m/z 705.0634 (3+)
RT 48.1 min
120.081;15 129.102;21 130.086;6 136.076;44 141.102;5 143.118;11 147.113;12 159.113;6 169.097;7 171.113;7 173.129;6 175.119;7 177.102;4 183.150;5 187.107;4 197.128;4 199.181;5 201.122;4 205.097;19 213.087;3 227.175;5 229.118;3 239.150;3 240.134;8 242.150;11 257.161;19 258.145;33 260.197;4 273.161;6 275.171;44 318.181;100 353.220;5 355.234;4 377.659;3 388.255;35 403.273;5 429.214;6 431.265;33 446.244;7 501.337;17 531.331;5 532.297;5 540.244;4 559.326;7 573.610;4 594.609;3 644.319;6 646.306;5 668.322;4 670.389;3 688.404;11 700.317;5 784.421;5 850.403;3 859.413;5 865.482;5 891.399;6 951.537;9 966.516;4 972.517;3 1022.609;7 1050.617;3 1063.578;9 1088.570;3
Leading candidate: VSLNGRPLNVPTSGNFLSIK - 90%
PTMs: none
Formula: C94H157N27O28
Error: -0.4 ppm
Share of listed intensity explained: 18%
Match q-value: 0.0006
Residues whose order the peaks leave open: V1-S2, L3-N9, S13-S18
Peaks accounted for: y1 (147.113), y2 (260.197), y8 (865.482), y9 (966.516), y10 (1063.578), y10++ (532.297), b2 (187.107), b9 (951.537), b10 (1050.617), y1-H2O (129.102), y1-NH3 (130.086), b2-H2O (169.097), a2 (159.113), a10 (1022.609), Imm-F (120.081)

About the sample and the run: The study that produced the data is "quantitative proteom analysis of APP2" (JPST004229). The sample is from Arabidopsis thaliana. Digestion of the proteins employed trypsin. Instrument = Orbitrap Exploris 480; fragmentation = HCD.